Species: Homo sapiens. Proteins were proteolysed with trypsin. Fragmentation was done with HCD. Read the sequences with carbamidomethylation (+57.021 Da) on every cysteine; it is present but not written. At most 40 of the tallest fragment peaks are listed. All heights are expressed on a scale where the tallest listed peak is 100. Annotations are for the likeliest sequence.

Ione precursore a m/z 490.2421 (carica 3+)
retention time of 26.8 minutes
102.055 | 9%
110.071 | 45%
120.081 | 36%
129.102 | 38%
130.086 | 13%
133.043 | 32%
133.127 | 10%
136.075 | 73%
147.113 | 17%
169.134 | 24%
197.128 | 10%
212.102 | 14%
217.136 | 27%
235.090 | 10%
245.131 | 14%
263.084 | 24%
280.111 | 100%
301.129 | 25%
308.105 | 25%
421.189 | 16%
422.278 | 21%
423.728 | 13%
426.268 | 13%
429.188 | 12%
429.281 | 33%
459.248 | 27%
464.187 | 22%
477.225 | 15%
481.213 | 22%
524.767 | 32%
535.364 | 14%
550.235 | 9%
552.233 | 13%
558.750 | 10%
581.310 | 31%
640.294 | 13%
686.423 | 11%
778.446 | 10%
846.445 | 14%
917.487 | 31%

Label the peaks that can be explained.
147.113: y1 +K, 429.281: y4 +PGK, 686.423: y6 +EK, 846.445: y7 +C, 423.728: y7(2+), 917.487: y8 +A, 459.248: y8(2+), 524.767: y9(2+) +M, 581.310: y10(2+) +L, 308.105: b2 +CF, 421.189: b3 +L, 552.233: b4 +M, 129.102: y1-18, 130.086: y1-17, 133.043: a1, 280.111: a2, 217.136: LM-28 internal, 245.131: LM internal, 102.055: imm. E, 120.081: imm. F

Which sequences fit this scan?
CFLMACEKPGKK, almost certain, 99%

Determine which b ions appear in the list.
b2, b3 and b4.

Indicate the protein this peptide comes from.
Cytochrome c oxidase assembly factor 7 (COA7, Q96BR5), residues 95 to 106.

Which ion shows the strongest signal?
The peak at m/z 280.111 is a2: the first 2 residues (CF), charge 1+, minus CO.

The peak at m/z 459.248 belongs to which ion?
That's y8(2+) at m/z 459.248, in other words the last 8 residues (ACEKPGKK), charge 2+.